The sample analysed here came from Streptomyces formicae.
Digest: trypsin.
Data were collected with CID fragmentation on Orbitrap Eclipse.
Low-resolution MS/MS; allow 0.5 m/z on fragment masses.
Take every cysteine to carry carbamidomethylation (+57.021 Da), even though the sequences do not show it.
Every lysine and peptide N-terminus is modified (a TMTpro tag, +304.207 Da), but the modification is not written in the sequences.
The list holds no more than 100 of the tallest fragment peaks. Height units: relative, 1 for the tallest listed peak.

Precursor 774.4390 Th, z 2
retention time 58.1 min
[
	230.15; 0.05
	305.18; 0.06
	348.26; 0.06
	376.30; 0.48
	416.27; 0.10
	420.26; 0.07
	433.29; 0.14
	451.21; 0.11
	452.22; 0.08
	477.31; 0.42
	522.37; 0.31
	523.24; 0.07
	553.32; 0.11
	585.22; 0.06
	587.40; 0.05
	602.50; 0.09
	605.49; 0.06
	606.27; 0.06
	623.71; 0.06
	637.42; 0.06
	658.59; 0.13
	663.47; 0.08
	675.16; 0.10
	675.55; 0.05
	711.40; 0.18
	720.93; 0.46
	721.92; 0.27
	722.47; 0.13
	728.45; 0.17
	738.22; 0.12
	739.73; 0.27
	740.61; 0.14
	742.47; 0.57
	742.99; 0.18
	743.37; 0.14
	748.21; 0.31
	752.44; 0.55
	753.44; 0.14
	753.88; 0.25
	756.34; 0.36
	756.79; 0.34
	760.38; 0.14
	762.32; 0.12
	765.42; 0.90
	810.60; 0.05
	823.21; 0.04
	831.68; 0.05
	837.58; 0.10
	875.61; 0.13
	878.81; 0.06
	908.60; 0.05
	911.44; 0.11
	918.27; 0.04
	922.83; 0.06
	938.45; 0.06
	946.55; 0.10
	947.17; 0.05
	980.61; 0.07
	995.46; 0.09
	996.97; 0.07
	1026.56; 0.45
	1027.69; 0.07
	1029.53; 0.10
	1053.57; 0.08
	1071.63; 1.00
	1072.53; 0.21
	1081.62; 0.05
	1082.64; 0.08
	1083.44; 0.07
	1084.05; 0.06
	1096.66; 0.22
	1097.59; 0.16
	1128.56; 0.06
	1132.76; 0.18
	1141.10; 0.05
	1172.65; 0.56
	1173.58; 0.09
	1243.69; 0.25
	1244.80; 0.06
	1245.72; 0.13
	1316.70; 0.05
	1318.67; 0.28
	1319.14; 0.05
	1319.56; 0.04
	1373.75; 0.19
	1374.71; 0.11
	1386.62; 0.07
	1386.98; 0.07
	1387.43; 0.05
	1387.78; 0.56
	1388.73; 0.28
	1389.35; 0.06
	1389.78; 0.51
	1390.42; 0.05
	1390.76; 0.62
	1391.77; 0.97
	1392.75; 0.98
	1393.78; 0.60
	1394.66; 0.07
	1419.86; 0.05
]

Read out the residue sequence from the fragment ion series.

The precursor m/z of 774.4390 at charge 2+ translates to a neutral mass of 1546.863 Da.

y ladder, read from the C-terminal end, beginning with water plus a proton (19.018):
y 416.27: +397.25 = an unresolved gap
y 602.50: +186.23 = a gap consistent with W, or A + D, or E + G, or S + V
y 760.38: +157.88 = a gap consistent with A + S, or G + T
y 1071.63: +311.25 = an unresolved gap
y 1172.65: +101.02 = T
Remainder from the last y ion to MH+: 375.22 = A with the terminal +304.21

b ladder, read from the N-terminal end, beginning with a proton (1.007):
b1 376.30: +375.29 = A with the terminal +304.21
b2 477.31: +101.01 = T
b4 675.55: +198.24 = a gap consistent with P + T, or V + V
b6 875.61: +200.06 = a gap consistent with A + E, or L/I + S, or T + V
b7 946.55: +70.94 = A
b 1132.76: +186.21 = a gap consistent with W, or A + D, or E + G, or S + V
b 1245.72: +112.96 = L/I
b 1373.75: +128.03 = Q
Taking water and the last b ion from MH+ leaves 156.11 = R

Across the two ladders, b 675.55 to the complement of y 760.38: 112.95 = L/I
Across the two ladders, b 875.61 to the complement of y 760.38: 87.11 = S

Putting the steps together: AT<gap 198.24>LSA<gap 186.21>LQR. This is not a full sequence. I and L are not distinguished.

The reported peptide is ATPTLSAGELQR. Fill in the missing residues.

198.24: PT, 198.100 by calculation
186.21: GE, 186.064 by calculation
The whole peptide comes to 1546.864 Da, against 1546.863 measured.

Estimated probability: 0.99
Peak annotations:
a1+ 348.26
b1+ 376.30
y3+ 416.27
b2+ 477.31
y5+ 602.50
b4+ 675.55
y7+ 760.38
p-H2O++ 765.42
b6+ 875.61
b7+ 946.55
y10-H2O+ 1053.57
y10+ 1071.63
y10+ iso1 1072.53
b9+ 1132.76
y11+ 1172.65
y11+ iso1 1173.58
b10+ 1245.72
b11+ 1373.75
b11+ iso1 1374.71